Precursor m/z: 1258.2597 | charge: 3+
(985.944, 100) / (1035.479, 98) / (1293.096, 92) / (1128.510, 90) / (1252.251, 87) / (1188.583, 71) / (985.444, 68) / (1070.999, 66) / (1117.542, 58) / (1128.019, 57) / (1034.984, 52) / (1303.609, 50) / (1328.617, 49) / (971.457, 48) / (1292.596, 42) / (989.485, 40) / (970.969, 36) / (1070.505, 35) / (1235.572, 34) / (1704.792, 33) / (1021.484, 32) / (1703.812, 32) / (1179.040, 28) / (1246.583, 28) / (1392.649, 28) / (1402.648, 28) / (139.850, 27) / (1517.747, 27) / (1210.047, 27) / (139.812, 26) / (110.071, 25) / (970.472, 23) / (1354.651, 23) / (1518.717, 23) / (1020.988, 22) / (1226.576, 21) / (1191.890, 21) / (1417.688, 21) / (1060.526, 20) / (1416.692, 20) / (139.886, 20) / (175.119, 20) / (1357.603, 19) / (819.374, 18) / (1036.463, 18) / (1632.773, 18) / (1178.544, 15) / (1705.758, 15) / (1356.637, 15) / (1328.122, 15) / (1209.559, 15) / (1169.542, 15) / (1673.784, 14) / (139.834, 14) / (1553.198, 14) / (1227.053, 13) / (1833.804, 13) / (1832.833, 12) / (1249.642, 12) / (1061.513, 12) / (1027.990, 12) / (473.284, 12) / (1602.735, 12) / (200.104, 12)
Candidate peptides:
1) AQGGIAAVWDRN(deam)DSFEDHVADTLDAGAGLCNEQAVR | 0.35
2) AQGGIAAVWDRNDSFEDHVADTLDAGAGLCNEQAVR at M+1 | 0.30
The 1 Da shift has two readings: isotope or deamidation.
Measured neutral mass: 3771.757 Da
Ions assigned (first sequence): 175.12 y1, 473.28 y4, 819.37 y7, 989.49 y9, 1060.53 y10, 1117.54 y11, 1188.58 y12, 1303.61 y13, 1416.69 y14, 1517.75 y15, 1632.77 y16, 1703.81 y17, 970.47 y19²⁺, 1027.99 y20²⁺, 1209.56 y23²⁺, 1402.65 y26²⁺, 1553.20 y28²⁺, 1602.74 y29²⁺, 1673.78 y31²⁺, 1191.89 y34³⁺, 200.10 b2, 1833.80 b17, 985.94 b18²⁺, 1035.48 b19²⁺, 1071.00 b20²⁺, 1128.51 b21²⁺, 1179.04 b22²⁺, 1235.57 b23²⁺, 1293.10 b24²⁺, 1328.62 b25²⁺, 1392.65 b27²⁺, 971.46 y9-H2O, 1226.58 b23-H2O²⁺, 1227.05 b23-NH3²⁺, 1705.76 b33-H2O²⁺, 1252.25 precursor-H2O³⁺, 110.07 imm. H, 970.97 y19²⁺ 13C, 1417.69 y14 13C

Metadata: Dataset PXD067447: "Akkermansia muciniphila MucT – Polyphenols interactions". Taxon: Akkermansia muciniphila ATCC BAA-835. Experimental condition: strain: MucT (ATCC BAA-835); material: cells; medium: basal medium; treatment: vehicle control; time: 12 h. The protease here was trypsin. Data were collected with HCD fragmentation on Orbitrap Exploris 480.